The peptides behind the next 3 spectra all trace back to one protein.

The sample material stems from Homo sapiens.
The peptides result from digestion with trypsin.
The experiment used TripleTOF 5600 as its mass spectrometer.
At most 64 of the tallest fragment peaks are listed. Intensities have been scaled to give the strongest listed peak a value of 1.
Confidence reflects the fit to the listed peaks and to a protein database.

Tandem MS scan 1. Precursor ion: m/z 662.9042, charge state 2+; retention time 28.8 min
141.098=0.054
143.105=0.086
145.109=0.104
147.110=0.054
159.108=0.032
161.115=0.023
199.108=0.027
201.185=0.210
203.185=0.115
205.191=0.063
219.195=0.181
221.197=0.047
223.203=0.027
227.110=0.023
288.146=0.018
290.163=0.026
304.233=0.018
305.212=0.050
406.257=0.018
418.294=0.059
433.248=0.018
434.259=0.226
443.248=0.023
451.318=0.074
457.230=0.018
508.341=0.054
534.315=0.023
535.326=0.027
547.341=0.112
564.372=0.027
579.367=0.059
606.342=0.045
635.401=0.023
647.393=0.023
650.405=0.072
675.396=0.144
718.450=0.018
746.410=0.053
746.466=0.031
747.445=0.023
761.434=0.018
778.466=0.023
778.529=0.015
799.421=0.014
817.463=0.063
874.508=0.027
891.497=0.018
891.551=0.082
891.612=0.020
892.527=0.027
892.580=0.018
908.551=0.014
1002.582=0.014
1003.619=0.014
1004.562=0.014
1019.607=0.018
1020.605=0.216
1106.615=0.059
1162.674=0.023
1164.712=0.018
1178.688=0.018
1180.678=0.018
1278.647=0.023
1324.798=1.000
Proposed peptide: [iTRAQ8plex]-ELQAAGK[iTRAQ8plex] - 99%
Labelled peaks:
1324.798 precursor
434.259 b1
675.396 b3
547.341 b2
891.551 y6
451.318 y1
650.405 y4
817.463 b5
579.367 y3
508.341 y2
305.212 tag ion
874.508 b6
778.466 y5
647.393 a3
406.257 a1
761.434 y5-NH3

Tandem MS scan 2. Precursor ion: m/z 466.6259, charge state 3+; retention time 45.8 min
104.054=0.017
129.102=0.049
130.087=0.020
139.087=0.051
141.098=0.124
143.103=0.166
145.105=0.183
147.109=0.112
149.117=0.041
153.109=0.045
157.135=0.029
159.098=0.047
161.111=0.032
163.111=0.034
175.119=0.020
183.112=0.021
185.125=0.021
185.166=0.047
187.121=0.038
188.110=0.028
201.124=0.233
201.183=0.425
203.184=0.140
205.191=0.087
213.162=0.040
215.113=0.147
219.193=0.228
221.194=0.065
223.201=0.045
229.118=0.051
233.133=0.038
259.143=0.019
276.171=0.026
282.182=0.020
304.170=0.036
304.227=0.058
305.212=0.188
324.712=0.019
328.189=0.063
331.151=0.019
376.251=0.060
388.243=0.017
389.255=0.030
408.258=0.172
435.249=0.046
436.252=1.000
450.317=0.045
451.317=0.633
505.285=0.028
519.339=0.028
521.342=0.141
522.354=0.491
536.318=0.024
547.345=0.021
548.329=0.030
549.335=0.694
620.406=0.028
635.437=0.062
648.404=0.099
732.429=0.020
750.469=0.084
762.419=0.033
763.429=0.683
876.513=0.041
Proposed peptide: [iTRAQ8plex]-MLVDLAK[iTRAQ8plex] - 99%
Labelled peaks:
436.252 b1
549.335 b2
763.429 b4
451.317 y1
522.354 y2
201.124 DL-CO internal
305.212 tag ion
408.258 a1
521.342 a2
648.404 b3
750.469 y4
328.189 LVD internal
635.437 y3
229.118 DL internal
876.513 b5
620.406 a3
104.054 M immonium

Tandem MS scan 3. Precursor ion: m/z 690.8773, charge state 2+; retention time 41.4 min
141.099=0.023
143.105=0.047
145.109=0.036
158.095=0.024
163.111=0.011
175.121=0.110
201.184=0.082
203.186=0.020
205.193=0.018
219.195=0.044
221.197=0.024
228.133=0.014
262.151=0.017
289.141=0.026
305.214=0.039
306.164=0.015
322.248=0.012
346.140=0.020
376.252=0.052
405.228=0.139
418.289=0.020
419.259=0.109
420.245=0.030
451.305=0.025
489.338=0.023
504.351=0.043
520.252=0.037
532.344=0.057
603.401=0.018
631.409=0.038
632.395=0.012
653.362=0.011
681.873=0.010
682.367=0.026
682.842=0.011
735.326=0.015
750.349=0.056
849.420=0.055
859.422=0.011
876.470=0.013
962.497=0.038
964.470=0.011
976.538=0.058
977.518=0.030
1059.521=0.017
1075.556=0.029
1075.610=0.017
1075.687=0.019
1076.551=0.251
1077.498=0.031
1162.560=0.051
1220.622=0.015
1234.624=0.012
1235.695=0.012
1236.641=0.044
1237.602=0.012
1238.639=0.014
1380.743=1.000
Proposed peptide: [iTRAQ8plex]-NLVTEDVMR - 99%
Labelled peaks:
405.228 y3
175.121 y1
419.259 b1
976.538 b6
532.344 b2
750.349 y6
849.420 y7
504.351 a2
305.214 tag ion
962.497 y8
631.409 b3
520.252 y4
682.367 precursor-NH3++
158.095 y1-NH3
603.401 a3
1075.610 b7
306.164 y2
681.873 precursor-H2O++

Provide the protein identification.
Glucose-6-phosphate isomerase (GPI, P06744).

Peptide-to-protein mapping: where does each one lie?
NLVTEDVMR (58-66), MLVDLAK (67-73), ELQAAGK (448-454).

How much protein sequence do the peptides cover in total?
The protein has 558 residues and they cover 23 of them (4%).